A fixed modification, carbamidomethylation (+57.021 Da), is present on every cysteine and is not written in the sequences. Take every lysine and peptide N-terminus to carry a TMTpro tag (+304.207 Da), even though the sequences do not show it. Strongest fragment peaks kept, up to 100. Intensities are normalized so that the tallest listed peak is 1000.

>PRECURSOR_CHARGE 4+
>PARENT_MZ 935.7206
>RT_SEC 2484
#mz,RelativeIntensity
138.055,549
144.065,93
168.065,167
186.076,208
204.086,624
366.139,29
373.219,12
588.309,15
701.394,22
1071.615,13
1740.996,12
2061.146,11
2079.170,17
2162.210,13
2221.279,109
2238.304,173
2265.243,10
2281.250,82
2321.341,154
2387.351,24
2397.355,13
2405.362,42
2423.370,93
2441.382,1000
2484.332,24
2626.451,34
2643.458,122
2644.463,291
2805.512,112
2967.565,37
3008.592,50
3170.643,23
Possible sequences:
* GKAN[Glycan:HexNAc5Hex3]STGTLVITNPTR	0.90
Mods: an N-glycan of composition HexNAc5Hex3 on N4; Molecular formula: C142[13C]14H265N29[15N]4O70; Calculated mass: 3738.8542 Da; Mass error: -0.2 ppm; Intensity explained: 76%; Bonds covered: 4 of 15; From protein: Contactin-1 (Cntn1, Q63198); Location: 491-506; Protein's organism: Rattus norvegicus
What each peak is: ox HexNAc fragment (138.055) | ox HexNAc fragment (144.065) | ox HexNAc-2H2O (168.065) | ox HexNAc-H2O (186.076) | ox HexNAc (204.086) | ox HexHexNAc (366.139) | y3 (373.219) | y5 (588.309) | y6 (701.394) | y10 (1071.615) | Y0 (2238.304) | Y1 (2441.382) | Y2 (2644.463)

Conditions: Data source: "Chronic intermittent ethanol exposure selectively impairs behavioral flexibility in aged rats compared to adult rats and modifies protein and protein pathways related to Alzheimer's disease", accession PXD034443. Sample origin: Rattus norvegicus. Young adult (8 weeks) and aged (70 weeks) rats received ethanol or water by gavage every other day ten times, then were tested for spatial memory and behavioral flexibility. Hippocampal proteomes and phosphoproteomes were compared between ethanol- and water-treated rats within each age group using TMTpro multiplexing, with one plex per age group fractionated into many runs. The proteins had been digested by trypsin. Note that the instrument was Q Exactive HF.